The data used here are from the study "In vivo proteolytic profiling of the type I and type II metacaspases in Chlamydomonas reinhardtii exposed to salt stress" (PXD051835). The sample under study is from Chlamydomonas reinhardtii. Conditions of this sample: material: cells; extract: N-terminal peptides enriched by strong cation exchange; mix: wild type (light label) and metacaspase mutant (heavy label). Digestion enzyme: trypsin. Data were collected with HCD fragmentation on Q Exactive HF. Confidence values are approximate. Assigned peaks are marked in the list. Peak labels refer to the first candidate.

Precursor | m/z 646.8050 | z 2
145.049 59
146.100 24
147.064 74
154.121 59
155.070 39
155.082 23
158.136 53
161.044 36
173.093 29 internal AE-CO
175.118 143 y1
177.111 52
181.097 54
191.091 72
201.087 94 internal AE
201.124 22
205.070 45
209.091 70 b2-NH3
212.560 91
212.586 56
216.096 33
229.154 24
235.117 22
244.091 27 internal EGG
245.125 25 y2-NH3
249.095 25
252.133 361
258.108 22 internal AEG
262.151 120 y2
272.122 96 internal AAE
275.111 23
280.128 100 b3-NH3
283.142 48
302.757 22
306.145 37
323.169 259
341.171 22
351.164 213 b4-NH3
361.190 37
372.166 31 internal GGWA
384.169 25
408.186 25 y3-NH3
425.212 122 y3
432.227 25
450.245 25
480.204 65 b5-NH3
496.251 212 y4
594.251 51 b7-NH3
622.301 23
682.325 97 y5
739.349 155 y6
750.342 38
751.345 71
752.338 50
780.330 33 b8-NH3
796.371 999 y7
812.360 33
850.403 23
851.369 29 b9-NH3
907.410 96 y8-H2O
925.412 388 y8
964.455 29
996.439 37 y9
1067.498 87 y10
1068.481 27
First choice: QPAAEGGWAYSR
Posterior probability: 0.99
Could also be: nothing close
PTMs: none | Chemical formula: C57H81N17O18 | Calculated monoisotopic mass: 1291.5945 Da | Bonds covered: 10 of 11 | Taxon: Chlamydomonas reinhardtii | Order taken from the database: Q1-P2